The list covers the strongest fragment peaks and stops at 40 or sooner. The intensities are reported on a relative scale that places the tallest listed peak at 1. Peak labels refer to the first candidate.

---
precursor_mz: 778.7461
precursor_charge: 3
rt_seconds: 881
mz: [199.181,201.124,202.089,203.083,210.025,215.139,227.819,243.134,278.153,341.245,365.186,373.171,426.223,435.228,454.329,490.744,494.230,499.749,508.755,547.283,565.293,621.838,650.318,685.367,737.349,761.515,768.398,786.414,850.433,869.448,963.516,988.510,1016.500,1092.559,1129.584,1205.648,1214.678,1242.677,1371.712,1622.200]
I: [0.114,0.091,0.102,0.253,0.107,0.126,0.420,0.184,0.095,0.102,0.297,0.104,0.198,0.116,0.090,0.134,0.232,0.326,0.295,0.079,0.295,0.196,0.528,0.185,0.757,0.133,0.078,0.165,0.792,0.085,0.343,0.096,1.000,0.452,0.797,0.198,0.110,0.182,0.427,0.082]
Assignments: 278.153 = y2 +MK; 365.186 = y3 +S; 494.230 = y4 +E; 650.318 = y6 +GV; 737.349 = y7 +S; 850.433 = y8 +I; 963.516 = y9 +I; 1092.559 = y10 +E; 1205.648 = y11 +I; 685.367 = b6; 786.414 = b7 +T; 1016.500 = b9 +TE; 508.755 = b9(2+); 1129.584 = b10 +L; 565.293 = b10(2+); 1242.677 = b11 +I; 621.838 = b11(2+); 1371.712 = b12 +E; 768.398 = b7-H2O; 869.448 = b8-H2O; 435.228 = b8-H2O(2+); 499.749 = b9-H2O(2+); 988.510 = a9; 1214.678 = a11; 201.124 = int. SI; 215.139 = int. IT; 243.134 = int. EL; 373.171 = int. SGVE
Best candidate: ARQESITTELIEIISGVESMK (confidence 99%)
PTMs: none
Calculated monoisotopic mass: 2333.2148 Da
Precursor error: +0.7 ppm
Bond coverage: 12 of 20
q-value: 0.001
Species: Campylobacter jejuni
Measured neutral mass: 2333.216 Da
Stretches of unproven order: A1-I6, T8-E9, G16-V17, M20-K21

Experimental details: Taxon: Campylobacter jejuni. Conditions of this sample: material: bacterial colonies isolated from retail chicken meat; medium: selective agar, microaerobic, 37 °C; extract: whole-cell lysate, in-gel trypsin digest. Proteins were subjected to digestion with trypsin. Spectra were acquired on Orbitrap Exploris 240.